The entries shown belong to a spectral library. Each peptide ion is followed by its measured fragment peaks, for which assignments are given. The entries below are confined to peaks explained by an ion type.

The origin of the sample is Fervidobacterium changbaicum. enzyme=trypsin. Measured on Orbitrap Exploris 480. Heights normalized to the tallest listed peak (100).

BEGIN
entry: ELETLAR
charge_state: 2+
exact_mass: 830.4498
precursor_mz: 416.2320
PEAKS
158.093/20 (y1-NH3+)
175.118/100 (y1+)
215.139/58 (a2+)
225.122/15 (b2-H2O+)
229.129/12 (y2-NH3+)
243.133/9 (b2+)
246.155/44 (y2+)
359.240/26 (y3+)
460.285/59 (y4+)
571.321/27 (y5-H2O+)
589.331/75 (y5+)
END
Posterior probability: 0.99

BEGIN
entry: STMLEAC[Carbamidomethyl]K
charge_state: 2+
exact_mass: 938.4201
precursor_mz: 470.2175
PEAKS
129.102/100 (y1-H2O+)
130.086/25 (y1-NH3+)
133.043/20 (imm C(cam))
147.113/31 (y1+)
161.092/56 (a2+)
171.076/17 (b2-H2O+)
189.087/44 (b2+)
243.134/10 (LE internal)
302.118/23 (b3-H2O+)
307.144/50 (y2+)
374.173/10 (MLE internal)
378.181/42 (y3+)
489.207/22 (y4-H2O+)
507.223/47 (y4+)
620.306/75 (y5+)
751.347/51 (y6+)
END
Posterior probability: 0.99

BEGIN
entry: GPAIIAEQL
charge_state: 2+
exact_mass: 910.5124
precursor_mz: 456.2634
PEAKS
127.086/35 (a2+)
132.102/76 (y1+)
155.082/53 (b2+)
226.119/100 (b3+)
242.150/65 (y2-H2O+)
243.134/80 (y2-NH3+)
260.161/25 (y2+)
282.180/28 (PAI internal)
311.207/61 (a4+)
339.203/55 (b4+)
424.290/31 (a5+)
452.292/21 (b5+)
523.323/24 (b6+)
END
Posterior probability: 0.99